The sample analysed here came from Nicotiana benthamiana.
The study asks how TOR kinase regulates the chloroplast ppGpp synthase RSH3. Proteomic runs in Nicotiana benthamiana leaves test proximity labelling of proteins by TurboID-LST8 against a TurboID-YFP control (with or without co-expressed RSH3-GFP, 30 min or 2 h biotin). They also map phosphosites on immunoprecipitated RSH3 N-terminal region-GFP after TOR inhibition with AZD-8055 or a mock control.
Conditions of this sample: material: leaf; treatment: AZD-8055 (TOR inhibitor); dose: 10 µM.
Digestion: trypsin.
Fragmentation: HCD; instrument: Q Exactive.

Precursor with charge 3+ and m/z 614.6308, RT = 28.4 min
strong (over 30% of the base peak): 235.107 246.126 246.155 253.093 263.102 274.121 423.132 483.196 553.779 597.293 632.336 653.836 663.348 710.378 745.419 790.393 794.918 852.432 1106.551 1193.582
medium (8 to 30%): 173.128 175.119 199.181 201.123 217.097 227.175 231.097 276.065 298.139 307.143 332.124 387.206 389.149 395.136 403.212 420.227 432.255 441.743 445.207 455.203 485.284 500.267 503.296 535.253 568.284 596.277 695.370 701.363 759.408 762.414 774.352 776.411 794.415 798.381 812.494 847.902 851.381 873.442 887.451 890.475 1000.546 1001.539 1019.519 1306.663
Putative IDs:
- FDC[Carbamidomethyl]LLSSEQVKDLC[Carbamidomethyl]K (99%)
Calculated monoisotopic mass: 1840.8699 Da
Precursor error: +0.4 ppm
Share of listed intensity explained: 57%
Backbone bonds with an ion: 13 of 14
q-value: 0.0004
Measured neutral mass: 1840.871 Da
Fragment assignments:
int. LS-CO 173.128
int. LL-CO 199.181
int. LS 201.123
int. LL 227.175
a2 235.107
int. C[Carbamidomethyl]L-CO 246.126
b2 263.102
int. C[Carbamidomethyl]L 274.121
int. DC[Carbamidomethyl] 276.065
y2 307.143
int. C[Carbamidomethyl]LL 387.206
int. DC[Carbamidomethyl]L 389.149
a3 395.136
y3 420.227
b3 423.132
y4 535.253
y9^2+ 553.779
y10^2+ 597.293
y11^2+ 653.836
y5 663.348
y12^2+ 710.378
y6 762.414
y13^2+ 790.393
y14^2+ 847.902
y7-NH3 873.442
y7 890.475
y8 1019.519
y9 1106.551
y10 1193.582
y11 1306.663